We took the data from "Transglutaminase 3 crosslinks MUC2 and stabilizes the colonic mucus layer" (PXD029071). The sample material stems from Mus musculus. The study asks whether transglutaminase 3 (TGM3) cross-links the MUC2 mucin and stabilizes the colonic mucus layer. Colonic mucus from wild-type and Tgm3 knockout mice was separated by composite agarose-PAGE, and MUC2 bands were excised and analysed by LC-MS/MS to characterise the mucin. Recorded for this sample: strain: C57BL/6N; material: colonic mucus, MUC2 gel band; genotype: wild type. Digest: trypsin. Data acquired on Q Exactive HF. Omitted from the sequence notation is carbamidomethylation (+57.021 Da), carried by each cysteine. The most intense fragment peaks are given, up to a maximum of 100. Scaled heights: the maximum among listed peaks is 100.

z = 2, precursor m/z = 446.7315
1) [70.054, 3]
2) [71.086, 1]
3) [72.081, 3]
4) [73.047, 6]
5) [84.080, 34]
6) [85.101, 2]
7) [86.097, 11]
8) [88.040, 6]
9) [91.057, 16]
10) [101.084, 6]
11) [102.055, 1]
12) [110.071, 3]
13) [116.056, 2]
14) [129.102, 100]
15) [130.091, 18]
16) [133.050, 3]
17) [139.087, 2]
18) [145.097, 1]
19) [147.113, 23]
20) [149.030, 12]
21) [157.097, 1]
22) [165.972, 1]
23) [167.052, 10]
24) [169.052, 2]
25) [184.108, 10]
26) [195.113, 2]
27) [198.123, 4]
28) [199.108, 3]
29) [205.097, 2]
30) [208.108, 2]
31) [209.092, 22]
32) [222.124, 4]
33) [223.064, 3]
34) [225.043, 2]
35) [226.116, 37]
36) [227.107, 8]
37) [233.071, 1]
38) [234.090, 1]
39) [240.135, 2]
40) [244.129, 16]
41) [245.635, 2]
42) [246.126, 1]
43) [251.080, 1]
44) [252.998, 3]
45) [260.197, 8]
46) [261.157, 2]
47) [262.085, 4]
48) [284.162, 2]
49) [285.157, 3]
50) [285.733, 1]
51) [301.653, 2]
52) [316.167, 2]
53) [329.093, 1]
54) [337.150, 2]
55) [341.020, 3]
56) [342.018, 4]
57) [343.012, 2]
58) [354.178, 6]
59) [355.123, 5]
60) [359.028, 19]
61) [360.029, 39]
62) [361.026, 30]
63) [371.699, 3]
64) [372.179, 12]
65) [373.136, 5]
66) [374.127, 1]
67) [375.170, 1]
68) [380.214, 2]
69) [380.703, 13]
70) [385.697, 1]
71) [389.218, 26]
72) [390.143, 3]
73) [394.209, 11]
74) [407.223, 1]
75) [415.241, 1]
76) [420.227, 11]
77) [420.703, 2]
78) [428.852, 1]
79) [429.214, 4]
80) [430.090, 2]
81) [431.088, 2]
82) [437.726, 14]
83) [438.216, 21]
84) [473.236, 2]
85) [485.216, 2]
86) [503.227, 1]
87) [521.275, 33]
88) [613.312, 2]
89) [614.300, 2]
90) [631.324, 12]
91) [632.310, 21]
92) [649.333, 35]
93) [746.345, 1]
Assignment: DKQTCLK (99%)
Mods: only the fixed ones
Formula: C36H65N11O13S
Monoisotopic mass: 891.4484 Da
Error: +0.0 ppm
Intensity explained: 57%
Organism: Mus musculus
Peptide ends: one end was not made by the enzyme
Assignments:
84.080: imm. K-NH3
86.097: imm. L/I
88.040: a_1
129.102: y_1-H2O
147.113: y_1
226.116: b_2-H2O
244.129: b_2
260.197: y_2
316.167: y_5-H2O(2+)
354.178: b_3-H2O
375.170: int. TCL
380.214: y_6-H2O(2+)
380.703: y_6-NH3(2+)
389.218: y_6(2+)
390.143: int. QTC
420.227: y_3
437.726: parent-H2O(2+)
438.216: parent-NH3(2+)
473.236: b_4
503.227: int. QTCL
521.275: y_4
631.324: y_5-H2O
632.310: y_5-NH3
649.333: y_5
746.345: b_6